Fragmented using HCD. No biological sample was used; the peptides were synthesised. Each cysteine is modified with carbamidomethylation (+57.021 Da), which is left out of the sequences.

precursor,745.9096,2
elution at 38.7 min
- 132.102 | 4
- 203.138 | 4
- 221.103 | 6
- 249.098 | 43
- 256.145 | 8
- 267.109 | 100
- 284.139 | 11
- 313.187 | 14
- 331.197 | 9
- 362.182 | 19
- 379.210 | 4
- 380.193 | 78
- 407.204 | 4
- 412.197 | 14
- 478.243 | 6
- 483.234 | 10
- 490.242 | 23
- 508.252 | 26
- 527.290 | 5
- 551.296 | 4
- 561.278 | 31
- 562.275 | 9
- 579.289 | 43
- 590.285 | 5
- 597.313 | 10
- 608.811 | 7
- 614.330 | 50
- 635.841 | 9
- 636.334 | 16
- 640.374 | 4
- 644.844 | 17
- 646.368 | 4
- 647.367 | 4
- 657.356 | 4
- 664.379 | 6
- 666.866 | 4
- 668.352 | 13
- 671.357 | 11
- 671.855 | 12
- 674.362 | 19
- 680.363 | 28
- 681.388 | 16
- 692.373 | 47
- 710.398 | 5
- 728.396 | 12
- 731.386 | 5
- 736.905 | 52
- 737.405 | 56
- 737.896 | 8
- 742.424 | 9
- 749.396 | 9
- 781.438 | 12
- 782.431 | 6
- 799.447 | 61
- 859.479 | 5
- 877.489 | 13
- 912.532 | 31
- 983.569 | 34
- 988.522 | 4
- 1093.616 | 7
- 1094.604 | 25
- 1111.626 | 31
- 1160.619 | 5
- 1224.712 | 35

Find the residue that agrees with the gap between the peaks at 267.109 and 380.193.
The match is leucine or isoleucine (L/I): gap 113.084, residue mass 113.084.

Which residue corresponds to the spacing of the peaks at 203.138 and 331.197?
Difference 128.059, in line with glutamine (Q) (residue mass 128.059).

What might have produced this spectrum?
EHIQAIGKPWQAL [very high, 99%]

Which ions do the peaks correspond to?
y1 (132.102), y2 (203.138), b2-H2O (249.098), internal PW-CO (256.145), b2 (267.109), internal PW (284.139), y3-H2O (313.187), y3 (331.197), b3-H2O (362.182), internal HIQ (379.210), b3 (380.193), internal PWQ (412.197), internal PWQA (483.234), b4-H2O (490.242), b4 (508.252), a5 (551.296), b5-H2O (561.278), b5 (579.289), y5 (614.330), b11-H2O 2+ (635.841), b11-NH3 2+ (636.334), b11 2+ (644.844), a6 (664.379), b12-H2O 2+ (671.357), b12-NH3 2+ (671.855), b6-H2O (674.362), b12 2+ (680.363), y12 2+ (681.388), b6 (692.373), b7-H2O (731.386), p-H2O 2+ (736.905), p-H2O 2+ 13C (737.405), y6 (742.424), b7 (749.396), y7 (799.447), b8-H2O (859.479), b8 (877.489), y8 (912.532), y9 (983.569), y10-NH3 (1094.604), y10 (1111.626), b10 (1160.619), y11 (1224.712)

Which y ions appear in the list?
y1, y2, y3, y5, y6, y7, y8, y9, y10, y11 and y12.

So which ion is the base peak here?
Assignment for m/z 267.109: b2, i.e. the first 2 residues (EH), charge 1+.

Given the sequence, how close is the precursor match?
The theoretical m/z is 745.9094, which gives an error of +0.3 ppm.